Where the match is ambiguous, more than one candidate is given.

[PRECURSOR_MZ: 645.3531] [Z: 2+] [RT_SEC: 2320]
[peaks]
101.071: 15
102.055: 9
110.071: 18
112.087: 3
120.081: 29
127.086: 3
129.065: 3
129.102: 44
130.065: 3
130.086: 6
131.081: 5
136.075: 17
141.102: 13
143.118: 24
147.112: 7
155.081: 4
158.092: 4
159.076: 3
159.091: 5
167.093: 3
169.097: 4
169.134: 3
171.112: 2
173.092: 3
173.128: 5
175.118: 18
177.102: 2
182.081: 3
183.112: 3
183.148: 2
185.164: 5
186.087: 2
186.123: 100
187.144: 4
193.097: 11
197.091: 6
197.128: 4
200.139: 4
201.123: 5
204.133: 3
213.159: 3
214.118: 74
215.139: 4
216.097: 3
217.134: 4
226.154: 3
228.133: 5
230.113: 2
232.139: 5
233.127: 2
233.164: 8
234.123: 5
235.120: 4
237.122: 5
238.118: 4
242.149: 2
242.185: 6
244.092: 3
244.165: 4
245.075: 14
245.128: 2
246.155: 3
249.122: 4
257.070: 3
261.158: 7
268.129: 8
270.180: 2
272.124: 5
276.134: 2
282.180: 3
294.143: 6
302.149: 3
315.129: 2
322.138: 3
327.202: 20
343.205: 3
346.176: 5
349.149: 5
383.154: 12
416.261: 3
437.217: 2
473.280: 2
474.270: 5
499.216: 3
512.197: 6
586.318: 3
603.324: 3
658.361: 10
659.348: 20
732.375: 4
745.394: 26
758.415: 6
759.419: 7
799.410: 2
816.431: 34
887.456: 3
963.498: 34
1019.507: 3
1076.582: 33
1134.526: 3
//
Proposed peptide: (+57.02)-GVLFASGQNLAR, 70%
Fragment annotation:
101.071: Imm-Q
112.087: Imm-R-NH3
120.081: Imm-F
131.081: AS-CO internal
158.092: y1-NH3
159.076: AS internal
175.118: y1
185.164: VL-CO internal
186.087: GQ internal
186.123: a2
200.139: NL-CO internal
213.159: VL internal
214.118: b2
216.097: ASG internal
228.133: NL internal
233.164: LF-CO internal
246.155: y2
261.158: LF internal
327.202: b3
473.280: y4
474.270: b4
658.361: y6
745.394: y7
799.410: b8-H2O
816.431: y8
963.498: y9
1076.582: y10

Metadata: Sample conditions: material: liver. The peptides result from digestion with trypsin. Fragmentation method: HCD.